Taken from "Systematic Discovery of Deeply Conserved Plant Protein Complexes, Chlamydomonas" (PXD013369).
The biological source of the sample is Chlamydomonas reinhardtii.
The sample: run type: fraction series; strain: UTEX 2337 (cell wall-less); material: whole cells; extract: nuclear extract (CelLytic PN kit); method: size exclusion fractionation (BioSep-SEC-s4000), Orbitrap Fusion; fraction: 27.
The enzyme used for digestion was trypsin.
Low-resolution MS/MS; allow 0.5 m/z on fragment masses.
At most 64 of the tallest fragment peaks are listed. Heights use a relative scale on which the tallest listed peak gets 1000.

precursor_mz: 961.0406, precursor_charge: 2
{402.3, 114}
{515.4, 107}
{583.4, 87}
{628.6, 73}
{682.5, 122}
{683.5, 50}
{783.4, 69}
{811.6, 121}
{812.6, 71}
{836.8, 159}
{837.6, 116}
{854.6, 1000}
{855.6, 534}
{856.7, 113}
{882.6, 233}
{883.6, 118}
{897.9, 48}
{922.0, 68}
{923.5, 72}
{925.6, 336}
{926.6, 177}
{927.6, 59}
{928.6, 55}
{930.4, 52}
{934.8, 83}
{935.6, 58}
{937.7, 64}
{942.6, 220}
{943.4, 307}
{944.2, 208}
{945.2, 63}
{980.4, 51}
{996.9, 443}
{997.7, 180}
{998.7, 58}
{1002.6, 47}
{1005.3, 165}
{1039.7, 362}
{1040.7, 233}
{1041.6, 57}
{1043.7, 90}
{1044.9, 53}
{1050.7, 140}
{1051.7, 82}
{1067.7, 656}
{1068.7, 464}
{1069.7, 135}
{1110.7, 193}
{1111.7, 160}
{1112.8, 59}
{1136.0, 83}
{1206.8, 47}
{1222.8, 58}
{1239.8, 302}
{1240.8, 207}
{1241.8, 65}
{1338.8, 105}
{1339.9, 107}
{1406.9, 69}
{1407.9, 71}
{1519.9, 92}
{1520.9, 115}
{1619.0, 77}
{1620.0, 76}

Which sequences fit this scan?
1. GLVEALVEANAPELLVQR | 99%

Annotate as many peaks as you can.
402.3 y_3 | 515.4 y_4 | 583.4 b_6 | 628.6 y_5 | 682.5 b_7 | 683.5 b_7 M+1 | 783.4 a_8 | 811.6 b_8 | 812.6 b_8 M+1 | 854.6 y_7 | 855.6 y_7 M+1 | 882.6 b_9 | 883.6 b_9 M+1 | 925.6 y_8 | 926.6 y_8 M+1 | 1039.7 y_9 | 1040.7 y_9 M+1 | 1050.7 b_11-NH3 | 1051.7 b_11-NH3 M+1 | 1067.7 b_11 | 1068.7 b_11 M+1 | 1110.7 y_10 | 1111.7 y_10 M+1 | 1222.8 y_11-NH3 | 1239.8 y_11 | 1240.8 y_11 M+1 | 1338.8 y_12 | 1339.9 y_12 M+1 | 1406.9 b_14 | 1407.9 b_14 M+1 | 1519.9 b_15 | 1619.0 b_16 | 1620.0 b_16 M+1

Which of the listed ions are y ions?
y3, y4, y5, y7, y8, y9, y10, y11 and y12.

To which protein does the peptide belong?
Beta-catenin-like protein 1 N-terminal domain-containing protein (CHLRE_02g093300v5, A0A2K3E1E8), residues 211 to 228.

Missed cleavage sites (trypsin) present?
Zero.